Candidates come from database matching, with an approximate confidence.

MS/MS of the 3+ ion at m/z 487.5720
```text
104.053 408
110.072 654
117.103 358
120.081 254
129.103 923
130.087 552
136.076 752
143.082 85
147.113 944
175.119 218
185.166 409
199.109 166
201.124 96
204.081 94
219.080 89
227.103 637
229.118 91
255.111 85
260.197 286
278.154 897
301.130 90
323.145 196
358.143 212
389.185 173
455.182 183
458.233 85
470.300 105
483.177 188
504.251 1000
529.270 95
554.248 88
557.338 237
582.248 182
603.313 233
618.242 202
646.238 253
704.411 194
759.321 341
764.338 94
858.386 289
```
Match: VC[Carbamidomethyl]ANHYIVPEMK
Certainty: 90%
Modifications: carbamidomethylation on C2 | Molecular formula: C64H101N17O18S2 | Neutral mass: 1459.694 Da | Residues whose order the peaks leave open: V1-H5, Y6-I7, P9-E10
Assignments: {"y1": 147.113, "y2": 278.154, "y4": 504.251, "y5": 603.313, "b5": 582.248, "b7": 858.386, "y1-H2O": 129.103, "y1-NH3": 130.087, "y3-H2O": 389.185, "a5": 554.248, "int(PE-CO)": 199.109, "int(PE)": 227.103, "int(HY)": 301.130, "int(ANH)": 323.145, "int(PEM)": 358.143, "int(C[Carbamidomethyl]ANH)": 483.177, "imm. M": 104.053, "imm. H": 110.072, "imm. Y": 136.076}

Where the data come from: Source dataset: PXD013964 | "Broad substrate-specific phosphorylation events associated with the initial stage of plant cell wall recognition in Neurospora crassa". This one is from Neurospora crassa. Sample conditions: strain: FGSC 2489; genotype: wild type; medium: Vogel's salts, pre-grown on 2% sucrose; treatment: D-xylose; dose: 2 mM; time: 2 minute. Protease used: trypsin. The instrument used was Q Exactive.